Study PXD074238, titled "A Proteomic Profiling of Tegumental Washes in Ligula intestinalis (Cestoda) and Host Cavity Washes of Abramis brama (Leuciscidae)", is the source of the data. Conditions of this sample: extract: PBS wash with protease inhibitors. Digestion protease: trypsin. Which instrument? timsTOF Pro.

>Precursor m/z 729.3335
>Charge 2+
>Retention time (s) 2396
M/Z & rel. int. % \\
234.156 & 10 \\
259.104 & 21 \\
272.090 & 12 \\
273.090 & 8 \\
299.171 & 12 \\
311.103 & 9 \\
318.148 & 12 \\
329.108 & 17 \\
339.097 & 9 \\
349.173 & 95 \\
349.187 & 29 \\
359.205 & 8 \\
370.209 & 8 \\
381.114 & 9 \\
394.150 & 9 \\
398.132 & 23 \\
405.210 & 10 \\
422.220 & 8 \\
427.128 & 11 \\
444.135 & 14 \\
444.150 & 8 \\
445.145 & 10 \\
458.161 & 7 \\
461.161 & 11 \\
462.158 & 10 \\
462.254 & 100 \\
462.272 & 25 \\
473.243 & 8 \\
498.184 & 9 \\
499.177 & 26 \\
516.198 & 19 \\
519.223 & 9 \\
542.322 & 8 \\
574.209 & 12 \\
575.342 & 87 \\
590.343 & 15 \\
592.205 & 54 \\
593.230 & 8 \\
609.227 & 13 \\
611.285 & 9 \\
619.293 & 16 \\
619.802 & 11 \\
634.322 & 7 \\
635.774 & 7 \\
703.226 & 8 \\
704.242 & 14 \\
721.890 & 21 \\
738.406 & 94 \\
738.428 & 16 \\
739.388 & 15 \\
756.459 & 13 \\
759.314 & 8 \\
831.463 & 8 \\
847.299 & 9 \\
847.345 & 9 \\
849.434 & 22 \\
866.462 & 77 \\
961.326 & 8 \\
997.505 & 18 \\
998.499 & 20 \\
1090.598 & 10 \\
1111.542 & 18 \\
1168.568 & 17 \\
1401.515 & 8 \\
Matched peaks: 349.173 y3, 462.254 y4, 575.342 y5, 738.406 y6, 866.462 y7, 997.505 y8, 1111.542 y9, 1168.568 y10, 461.161 b5, 592.205 b6, 849.434 y7-NH3, 619.293 y11-H2O++, 272.090 b3-H2O, 329.108 b4-H2O, 444.135 b5-NH3, 703.226 b7-NH3, 259.104 internal SGN
Candidate peptides:
* DSSGNMQYLLDSK	99%
Elemental formula: C60H96N16O24S
Bonds covered: 8 of 12
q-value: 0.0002
Order not fixed by the main ion series: D1-S3, D11-K13